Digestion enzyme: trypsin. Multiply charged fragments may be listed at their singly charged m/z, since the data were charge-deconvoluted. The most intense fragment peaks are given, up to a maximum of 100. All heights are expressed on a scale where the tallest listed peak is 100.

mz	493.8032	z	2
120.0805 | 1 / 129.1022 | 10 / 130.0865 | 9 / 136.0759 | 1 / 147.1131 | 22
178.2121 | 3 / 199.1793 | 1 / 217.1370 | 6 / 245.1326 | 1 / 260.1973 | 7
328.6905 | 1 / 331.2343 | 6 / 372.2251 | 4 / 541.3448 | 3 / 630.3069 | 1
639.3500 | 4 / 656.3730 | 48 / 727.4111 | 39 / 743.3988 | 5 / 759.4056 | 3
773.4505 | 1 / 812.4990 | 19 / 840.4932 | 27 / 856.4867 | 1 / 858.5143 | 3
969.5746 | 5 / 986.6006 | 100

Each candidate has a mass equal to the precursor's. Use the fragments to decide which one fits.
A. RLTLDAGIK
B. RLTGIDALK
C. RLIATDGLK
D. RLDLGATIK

B = RLTGIDALK. Number of matched b and y ions: 4 for A, 8 for B, 4 for C and 4 for D.

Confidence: confident
Fragment ions: 986.6006 is precursor, 656.3730 is b6, 727.4111 is b7, 840.4932 is b8, 147.1131 is y1, 812.4990 is a8, 129.1022 is y1-H2O, 130.0865 is y1-NH3, 260.1973 is y2, 331.2343 is y3, 639.3500 is b6-NH3, 541.3448 is b5, 328.6905 is b6++